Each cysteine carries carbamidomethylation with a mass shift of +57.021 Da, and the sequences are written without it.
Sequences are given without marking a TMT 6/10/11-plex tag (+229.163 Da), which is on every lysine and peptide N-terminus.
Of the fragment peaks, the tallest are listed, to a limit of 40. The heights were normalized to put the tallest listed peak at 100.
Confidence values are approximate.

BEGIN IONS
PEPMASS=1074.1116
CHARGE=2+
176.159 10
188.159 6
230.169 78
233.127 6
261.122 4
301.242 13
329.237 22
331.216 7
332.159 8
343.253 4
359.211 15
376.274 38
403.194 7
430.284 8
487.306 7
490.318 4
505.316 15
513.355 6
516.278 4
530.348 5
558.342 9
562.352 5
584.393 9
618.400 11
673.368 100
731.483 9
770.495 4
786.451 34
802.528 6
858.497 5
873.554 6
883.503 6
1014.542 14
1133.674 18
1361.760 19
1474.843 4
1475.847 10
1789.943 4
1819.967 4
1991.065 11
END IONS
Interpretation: VTGADIPMPYAALLEK (0.99)
Elemental formula: C93[13C]8H165N19[15N]2O27S
Calculated monoisotopic mass: 2146.2114 Da
Bond coverage: 13 of 15
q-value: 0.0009
Source protein: Pyruvate dehydrogenase E1 component subunit beta (NEMVEDRAFT_v1g236978, A7S6S9)
Protein positions: 329-344
Species: Nematostella vectensis
Measured neutral mass: 2146.209 Da
Labelled peaks:
ion	m/z
whole tag	230.169
PY-CO internal	233.127
PY internal	261.122
a1	301.242
b1	329.237
PYA internal	332.159
y1	376.274
PYAA internal	403.194
b2	430.284
b3	487.306
y2	505.316
PYAAL internal	516.278
a4	530.348
b4	558.342
y3	618.400
b5	673.368
y4	731.483
b6	786.451
y6	873.554
b7	883.503
b8	1014.542
y8	1133.674
y10	1361.760
y11	1474.843

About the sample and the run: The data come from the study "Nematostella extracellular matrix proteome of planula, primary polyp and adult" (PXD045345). Taxonomy: Nematostella vectensis. Sample conditions: material: decellularized mesoglea (extracellular matrix). The protease here was trypsin. Instrument used: Q Exactive.